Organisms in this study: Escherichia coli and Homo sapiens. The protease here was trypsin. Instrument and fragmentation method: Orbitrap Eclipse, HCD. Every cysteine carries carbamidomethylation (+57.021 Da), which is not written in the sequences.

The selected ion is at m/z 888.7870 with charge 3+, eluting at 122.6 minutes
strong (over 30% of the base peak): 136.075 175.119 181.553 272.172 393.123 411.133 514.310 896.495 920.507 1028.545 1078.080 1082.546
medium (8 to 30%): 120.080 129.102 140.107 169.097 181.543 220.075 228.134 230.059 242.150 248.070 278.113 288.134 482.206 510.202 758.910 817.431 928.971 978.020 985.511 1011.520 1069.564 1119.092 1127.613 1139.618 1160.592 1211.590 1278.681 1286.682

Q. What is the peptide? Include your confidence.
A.
- CSYVVTN(+0.98)GLGINVFKDPVADPNKR | 0.98

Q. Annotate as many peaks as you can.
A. 120.080 imm F | 136.075 imm Y | 175.119 y1+ | 220.075 a2+ | 228.134 internal IN | 230.059 b2-H2O+ | 248.070 b2+ | 393.123 b3-H2O+ | 411.133 b3+ | 482.206 a4+ | 510.202 b4+ | 514.310 y4+ | 896.495 y8+ | 920.507 y17++ | 978.020 y18++ | 1011.520 y9+ | 1028.545 y19++ | 1069.564 y20-NH3++ | 1078.080 y20++ | 1119.092 y21-NH3++ | 1127.613 y21++ | 1139.618 y10+ | 1286.682 y11+

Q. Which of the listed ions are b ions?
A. b2, b3 and b4.

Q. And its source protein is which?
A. Nicotinamide phosphoribosyltransferase (NAMPT, P43490, Homo sapiens), residues 401 to 424.

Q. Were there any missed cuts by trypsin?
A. missed=2; after K15 and K23.

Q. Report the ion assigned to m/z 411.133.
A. m/z: 411.133 | Ion: b3+ | Description: the first 3 residues (CSY), charge 1+